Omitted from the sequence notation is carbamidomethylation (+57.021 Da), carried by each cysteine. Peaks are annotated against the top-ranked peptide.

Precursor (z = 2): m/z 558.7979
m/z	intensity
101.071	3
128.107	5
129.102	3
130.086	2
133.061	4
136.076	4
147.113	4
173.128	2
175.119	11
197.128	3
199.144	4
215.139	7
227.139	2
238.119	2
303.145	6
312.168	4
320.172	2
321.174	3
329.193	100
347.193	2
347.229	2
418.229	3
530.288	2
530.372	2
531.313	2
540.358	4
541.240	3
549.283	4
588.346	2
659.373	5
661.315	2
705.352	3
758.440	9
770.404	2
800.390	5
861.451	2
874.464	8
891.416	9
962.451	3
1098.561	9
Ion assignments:
101.071: imm(Q)
129.102: y1-18
130.086: y1-17
147.113: y1
215.139: a2
347.193: y3
418.229: y4
531.313: y5
659.373: y6
770.404: b7
874.464: y8
Candidate peptides:
1) ELSQQLAAEK: very likely
Modified residues: none
Theoretical neutral mass: 1115.5823 Da
Error: -0.9 ppm
Intensity explained: 16%
Measured neutral mass: 1115.581 Da
Stretches of unproven order: E1-L2, S3-Q4, A8-E9

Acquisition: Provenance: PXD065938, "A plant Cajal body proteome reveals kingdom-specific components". The sample was obtained from Nicotiana benthamiana. Sample conditions: material: leaf nuclear fractions and isolated Cajal bodies; extract: fluorescence-activated sorted nuclei and particles, crosslink reversed; method: label-free, Orbitrap Exploris 480, top20 HCD; pooled peak list. Proteins were subjected to digestion with trypsin. Processing: isotope clusters collapsed and converted to charge 1; other peaks left as measured.